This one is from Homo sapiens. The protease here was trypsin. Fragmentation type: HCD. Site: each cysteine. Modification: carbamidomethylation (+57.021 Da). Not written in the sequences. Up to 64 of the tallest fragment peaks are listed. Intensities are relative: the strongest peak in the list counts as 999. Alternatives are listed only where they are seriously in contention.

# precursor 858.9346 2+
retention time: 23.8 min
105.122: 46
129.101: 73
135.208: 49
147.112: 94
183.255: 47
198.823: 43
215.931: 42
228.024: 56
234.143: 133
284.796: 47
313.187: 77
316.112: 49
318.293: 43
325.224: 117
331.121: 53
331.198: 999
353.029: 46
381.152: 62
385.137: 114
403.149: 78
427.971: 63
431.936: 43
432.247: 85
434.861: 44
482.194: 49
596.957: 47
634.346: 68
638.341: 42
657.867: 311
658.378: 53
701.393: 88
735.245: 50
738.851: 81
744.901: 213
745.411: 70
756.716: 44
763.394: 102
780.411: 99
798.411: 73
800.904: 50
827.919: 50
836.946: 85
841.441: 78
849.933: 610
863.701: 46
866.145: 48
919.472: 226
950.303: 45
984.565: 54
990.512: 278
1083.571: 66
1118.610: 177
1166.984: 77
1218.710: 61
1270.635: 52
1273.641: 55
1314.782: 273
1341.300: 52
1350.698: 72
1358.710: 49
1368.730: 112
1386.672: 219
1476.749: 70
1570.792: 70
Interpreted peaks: 129.101 (y(1)-H2O), 147.112 (y(1)), 234.143 (y(2)), 313.187 (y(3)-H2O), 316.112 (b(3)), 325.224 (internal-PVK), 331.198 (y(3)), 385.137 (b(4)-H2O), 403.149 (b(4)), 432.247 (y(4)), 482.194 (b(5)-H2O), 634.346 (y(6)), 657.867 (y(13)++), 701.393 (y(14)++), 744.901 (y(15)++), 763.394 (y(7)), 798.411 (b(8)), 849.933 (precursor-H2O++), 919.472 (y(9)), 990.512 (y(10)), 1118.610 (y(11)), 1386.672 (b(14))
Top hit: [Acetyl]-ADSSPVKAGVETTTPSK, secure
Mods: acetylation on the N-terminus; Formula: C72H121N19O29; Precursor error: -1.8 ppm; Share of listed intensity explained: 62%; Order taken from the database: A1-D2, P5-V6, G9-V10